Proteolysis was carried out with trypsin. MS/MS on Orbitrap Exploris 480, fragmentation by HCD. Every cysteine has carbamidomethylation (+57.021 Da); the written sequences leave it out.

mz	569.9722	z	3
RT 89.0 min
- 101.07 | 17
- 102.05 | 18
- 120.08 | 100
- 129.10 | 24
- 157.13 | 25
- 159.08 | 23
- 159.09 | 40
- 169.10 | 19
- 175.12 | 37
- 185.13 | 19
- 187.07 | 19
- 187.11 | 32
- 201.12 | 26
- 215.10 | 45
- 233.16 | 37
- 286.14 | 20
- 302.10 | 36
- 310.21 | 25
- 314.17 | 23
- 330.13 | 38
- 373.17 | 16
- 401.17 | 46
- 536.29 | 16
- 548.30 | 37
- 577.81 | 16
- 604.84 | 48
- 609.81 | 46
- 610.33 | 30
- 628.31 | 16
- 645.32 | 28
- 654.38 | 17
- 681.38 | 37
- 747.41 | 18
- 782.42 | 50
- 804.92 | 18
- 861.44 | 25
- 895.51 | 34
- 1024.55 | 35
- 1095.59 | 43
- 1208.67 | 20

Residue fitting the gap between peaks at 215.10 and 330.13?
The separation is 115.03, consistent with aspartate (D) at residue mass 115.03.

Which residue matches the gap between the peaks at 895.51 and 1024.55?
A gap of 129.04 fits glutamate (E), residue mass 129.04.

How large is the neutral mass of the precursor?
The calculation (m/z − 1.00728) × 3 returns 1706.895 Da.

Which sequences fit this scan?
VDDAVLAELTAHQAVR
Probability correct: 99%

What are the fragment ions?
mz,ion
101.07,immonium Q
102.05,immonium E
157.13,int(LA-CO)
159.08,int(DA-CO)
175.12,y1
185.13,int(LA)
187.07,int(DA)
187.11,a2
215.10,b2
286.14,int(DAV)
302.10,int(DDA)
314.17,int(LAE)
330.13,b3
373.17,a4
401.17,b4
548.30,y10 2+
604.84,y11 2+
654.38,y12 2+
681.38,y6
747.41,y14 2+
782.42,y7
804.92,y15 2+
895.51,y8
1024.55,y9
1095.59,y10
1208.67,y11

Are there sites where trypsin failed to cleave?
No site was missed.

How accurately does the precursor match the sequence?
The calculated m/z equals 569.9723; accordingly, the error equals -0.2 ppm.

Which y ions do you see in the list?
y1, y6, y7, y8, y9, y10, y11, y12, y14 and y15.